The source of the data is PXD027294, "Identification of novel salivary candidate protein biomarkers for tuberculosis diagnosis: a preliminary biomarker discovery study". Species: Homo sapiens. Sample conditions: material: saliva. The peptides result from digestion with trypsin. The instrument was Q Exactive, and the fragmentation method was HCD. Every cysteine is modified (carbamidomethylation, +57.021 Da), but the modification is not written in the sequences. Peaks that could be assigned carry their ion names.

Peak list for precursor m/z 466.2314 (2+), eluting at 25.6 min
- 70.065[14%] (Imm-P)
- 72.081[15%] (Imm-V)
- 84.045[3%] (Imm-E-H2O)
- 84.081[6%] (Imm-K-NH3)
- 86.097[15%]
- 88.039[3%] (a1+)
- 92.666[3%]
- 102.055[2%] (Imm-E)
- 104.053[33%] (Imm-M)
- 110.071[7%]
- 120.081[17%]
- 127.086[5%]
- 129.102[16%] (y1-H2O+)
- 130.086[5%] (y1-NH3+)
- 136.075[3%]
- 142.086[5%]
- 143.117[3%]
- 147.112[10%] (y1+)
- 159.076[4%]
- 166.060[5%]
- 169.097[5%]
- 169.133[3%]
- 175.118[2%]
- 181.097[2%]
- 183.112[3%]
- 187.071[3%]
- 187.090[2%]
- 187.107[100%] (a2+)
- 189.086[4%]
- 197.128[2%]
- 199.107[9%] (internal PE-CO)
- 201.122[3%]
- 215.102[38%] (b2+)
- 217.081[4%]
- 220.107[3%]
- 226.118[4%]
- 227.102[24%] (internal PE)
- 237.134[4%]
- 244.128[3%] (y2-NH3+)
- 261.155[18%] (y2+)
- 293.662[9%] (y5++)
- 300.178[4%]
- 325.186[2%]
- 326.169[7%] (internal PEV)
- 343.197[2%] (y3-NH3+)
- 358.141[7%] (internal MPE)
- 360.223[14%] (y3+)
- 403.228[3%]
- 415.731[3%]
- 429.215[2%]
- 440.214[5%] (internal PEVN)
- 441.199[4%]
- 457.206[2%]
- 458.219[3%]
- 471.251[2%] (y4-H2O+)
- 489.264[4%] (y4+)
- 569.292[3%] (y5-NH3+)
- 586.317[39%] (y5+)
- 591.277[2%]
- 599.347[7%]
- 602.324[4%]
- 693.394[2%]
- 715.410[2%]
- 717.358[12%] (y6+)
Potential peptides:
1. DVMPEVNK (high)
Precursor error: +0.2 ppm; Bonds covered: 6 of 7; Source protein: Glucose-6-phosphate isomerase (GPI, P06744); Position in protein: 117-124; Species: Homo sapiens; Measured neutral mass: 930.448 Da